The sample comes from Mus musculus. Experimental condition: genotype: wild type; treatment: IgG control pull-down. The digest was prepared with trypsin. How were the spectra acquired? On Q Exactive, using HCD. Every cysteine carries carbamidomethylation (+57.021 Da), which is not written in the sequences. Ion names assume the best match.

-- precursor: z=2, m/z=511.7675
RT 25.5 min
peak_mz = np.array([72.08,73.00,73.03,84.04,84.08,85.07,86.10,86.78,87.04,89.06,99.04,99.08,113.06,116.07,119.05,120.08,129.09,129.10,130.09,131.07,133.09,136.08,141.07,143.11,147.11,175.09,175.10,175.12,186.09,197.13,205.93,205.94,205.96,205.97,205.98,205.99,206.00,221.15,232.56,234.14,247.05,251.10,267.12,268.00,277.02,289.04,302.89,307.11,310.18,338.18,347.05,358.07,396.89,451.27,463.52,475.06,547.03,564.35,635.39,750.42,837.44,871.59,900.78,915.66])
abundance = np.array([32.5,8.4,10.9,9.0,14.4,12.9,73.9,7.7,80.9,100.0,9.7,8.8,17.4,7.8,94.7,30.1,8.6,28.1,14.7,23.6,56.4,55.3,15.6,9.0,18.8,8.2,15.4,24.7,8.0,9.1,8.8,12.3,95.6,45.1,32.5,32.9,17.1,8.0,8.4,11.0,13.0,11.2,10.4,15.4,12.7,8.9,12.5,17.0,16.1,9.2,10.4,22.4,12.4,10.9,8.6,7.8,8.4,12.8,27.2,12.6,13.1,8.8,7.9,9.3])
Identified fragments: 86.10 Imm-L/I, 136.08 Imm-Y, 175.12 y(1), 186.09 b(3), 338.18 y(2), 451.27 y(3), 564.35 y(4), 635.39 y(5), 750.42 y(6), 837.44 y(7)
Proposed peptide: GGASDALLYR
Probability: 0.99
Molecular formula: C44H71N13O15 | Calculated monoisotopic mass: 1021.5193 Da | Bond coverage: 7 of 9 | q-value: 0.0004 | Protein match: Cytochrome c oxidase subunit 7A2, mitochondrial (Cox7a2, P48771) | Residues: 47-56 | Precursor neutral mass: 1021.520 Da | Stretches of unproven order: G1-A3